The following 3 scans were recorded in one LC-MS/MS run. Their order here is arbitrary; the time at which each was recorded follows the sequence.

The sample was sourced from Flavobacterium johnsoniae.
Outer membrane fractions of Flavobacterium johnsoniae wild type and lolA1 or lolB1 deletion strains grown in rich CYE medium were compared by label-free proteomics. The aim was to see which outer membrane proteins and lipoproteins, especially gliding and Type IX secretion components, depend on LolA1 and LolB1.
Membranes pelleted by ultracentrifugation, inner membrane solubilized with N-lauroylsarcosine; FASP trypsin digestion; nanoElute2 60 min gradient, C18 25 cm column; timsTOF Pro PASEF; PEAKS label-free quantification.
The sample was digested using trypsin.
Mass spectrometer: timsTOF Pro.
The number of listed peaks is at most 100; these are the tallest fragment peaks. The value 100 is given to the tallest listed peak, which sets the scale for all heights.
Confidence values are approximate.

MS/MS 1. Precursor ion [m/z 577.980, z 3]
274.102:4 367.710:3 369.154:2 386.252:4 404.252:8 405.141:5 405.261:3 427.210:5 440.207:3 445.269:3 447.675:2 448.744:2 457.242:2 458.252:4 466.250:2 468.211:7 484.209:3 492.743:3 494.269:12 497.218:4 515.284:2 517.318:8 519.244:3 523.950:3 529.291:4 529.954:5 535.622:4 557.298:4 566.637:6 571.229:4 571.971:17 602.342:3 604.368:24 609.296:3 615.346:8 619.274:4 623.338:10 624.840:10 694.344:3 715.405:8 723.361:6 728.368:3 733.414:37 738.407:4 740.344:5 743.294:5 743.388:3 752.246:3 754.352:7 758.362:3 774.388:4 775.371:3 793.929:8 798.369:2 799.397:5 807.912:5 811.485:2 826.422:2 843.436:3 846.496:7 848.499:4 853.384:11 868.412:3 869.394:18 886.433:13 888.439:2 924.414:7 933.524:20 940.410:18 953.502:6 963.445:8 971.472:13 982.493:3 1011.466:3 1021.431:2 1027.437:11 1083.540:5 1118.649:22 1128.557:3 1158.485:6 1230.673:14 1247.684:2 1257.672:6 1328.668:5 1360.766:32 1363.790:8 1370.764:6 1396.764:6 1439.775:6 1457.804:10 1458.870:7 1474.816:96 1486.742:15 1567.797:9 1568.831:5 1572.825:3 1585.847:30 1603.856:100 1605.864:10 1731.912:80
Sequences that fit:
#1 GAENLEK[Carbamidomethyl]SLESLKEK (very likely, 90%)
Annotated peaks:
| m/z | ion |
|---|---|
| 1603.856 | y13 |
| 1474.816 | y12 |
| 1731.912 | precursor |
| 733.414 | y6 |
| 1360.766 | y11 |
| 1585.847 | y13-H2O |
| 604.368 | y5 |
| 1118.649 | y9 |
| 933.524 | y8 |
| 869.394 | b8-NH3 |
| 571.971 | precursor-H2O^3 |
| 1230.673 | y10-NH3 |
| 886.433 | b8 |
| 1457.804 | y12-NH3 |
| 1567.797 | b14-H2O |
| 715.405 | y6-H2O |
| 793.929 | y13-NH3^2 |
| 615.346 | y10-H2O^2 |
| 404.252 | y3 |
| 846.496 | y7 |
| 468.211 | b5-NH3 |
| 1328.668 | b12 |
| 799.397 | b7 |
| 868.412 | b8-H2O |
| 1128.557 | b10 |
| 982.493 | b9-NH3 |
| 515.284 | internal LEK[Carbamidomethyl]S |
| 1247.684 | y10 |
Eluted at 29.8 min

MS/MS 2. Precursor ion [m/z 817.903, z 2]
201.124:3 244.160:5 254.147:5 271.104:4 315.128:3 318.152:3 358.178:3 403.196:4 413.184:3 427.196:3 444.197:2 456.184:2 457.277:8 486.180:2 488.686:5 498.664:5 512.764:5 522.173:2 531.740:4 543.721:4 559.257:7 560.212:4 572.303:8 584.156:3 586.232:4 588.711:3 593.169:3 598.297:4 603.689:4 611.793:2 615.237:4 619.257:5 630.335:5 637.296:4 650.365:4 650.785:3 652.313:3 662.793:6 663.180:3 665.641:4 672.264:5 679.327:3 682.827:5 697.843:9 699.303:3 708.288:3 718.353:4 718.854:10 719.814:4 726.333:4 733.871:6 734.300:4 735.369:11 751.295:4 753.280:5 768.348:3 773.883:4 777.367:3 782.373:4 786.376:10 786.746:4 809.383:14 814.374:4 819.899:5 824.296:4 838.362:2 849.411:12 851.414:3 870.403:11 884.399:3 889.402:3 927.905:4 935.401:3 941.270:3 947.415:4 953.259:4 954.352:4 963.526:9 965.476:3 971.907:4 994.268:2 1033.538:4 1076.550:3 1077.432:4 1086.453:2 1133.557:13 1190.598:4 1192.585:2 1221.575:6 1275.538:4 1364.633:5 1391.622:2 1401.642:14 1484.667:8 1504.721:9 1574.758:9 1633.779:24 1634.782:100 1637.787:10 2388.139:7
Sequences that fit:
#1 AQASSGGNINYN[Deamidated]NVPK (very likely, 85%)
#2 something else (long shot, 15%)
Annotated peaks:
| m/z | ion |
|---|---|
| 1634.782 | precursor |
| 809.383 | precursor-NH3^2 |
| 1133.557 | y10 |
| 849.411 | y7 |
| 735.369 | y6 |
| 786.376 | b9 |
| 572.303 | y5 |
| 457.277 | y4 |
| 559.257 | b7 |
| 1364.633 | y13 |
| 682.827 | y13^2 |
| 782.373 | y15^2 |
| 718.353 | y14^2 |
| 1190.598 | y11 |
| 1275.538 | b13-NH3 |
| 1076.550 | y9 |
| 358.178 | b4 |
| 427.196 | b5-H2O |
| 1391.622 | b14 |
Eluted at 18.5 min

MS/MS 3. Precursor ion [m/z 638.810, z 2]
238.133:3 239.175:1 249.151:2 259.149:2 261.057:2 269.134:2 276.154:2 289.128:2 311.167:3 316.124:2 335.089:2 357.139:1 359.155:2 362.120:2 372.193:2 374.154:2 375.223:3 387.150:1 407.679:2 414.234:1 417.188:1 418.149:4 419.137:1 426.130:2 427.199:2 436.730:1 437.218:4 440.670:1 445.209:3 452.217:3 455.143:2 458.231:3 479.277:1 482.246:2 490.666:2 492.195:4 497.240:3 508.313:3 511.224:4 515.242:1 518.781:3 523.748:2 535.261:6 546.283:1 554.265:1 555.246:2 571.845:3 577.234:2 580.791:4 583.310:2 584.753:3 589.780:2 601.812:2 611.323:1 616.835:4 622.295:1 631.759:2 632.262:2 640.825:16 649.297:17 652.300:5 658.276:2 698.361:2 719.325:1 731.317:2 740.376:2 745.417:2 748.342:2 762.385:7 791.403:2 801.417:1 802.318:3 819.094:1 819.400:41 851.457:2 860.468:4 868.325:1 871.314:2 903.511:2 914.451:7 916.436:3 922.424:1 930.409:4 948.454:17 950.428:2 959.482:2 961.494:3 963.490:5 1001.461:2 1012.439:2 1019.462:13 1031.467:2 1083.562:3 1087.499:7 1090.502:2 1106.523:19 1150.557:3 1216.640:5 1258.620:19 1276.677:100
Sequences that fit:
#1 VASAEGINC[Carbamidomethyl]VEK (near certain, 99%)
Annotated peaks:
| m/z | ion |
|---|---|
| 819.400 | y7 |
| 1106.523 | y10 |
| 649.297 | y5 |
| 948.454 | y8 |
| 762.385 | y6 |
| 535.261 | y4 |
| 311.167 | b4-H2O |
| 458.231 | b5 |
| 497.240 | b6-H2O |
| 375.223 | y3 |
| 276.154 | y2 |
| 632.262 | y5-NH3 |
| 1001.461 | b10 |
| 359.155 | internal ASAE |
| 515.242 | b6 |
Eluted at 18.6 min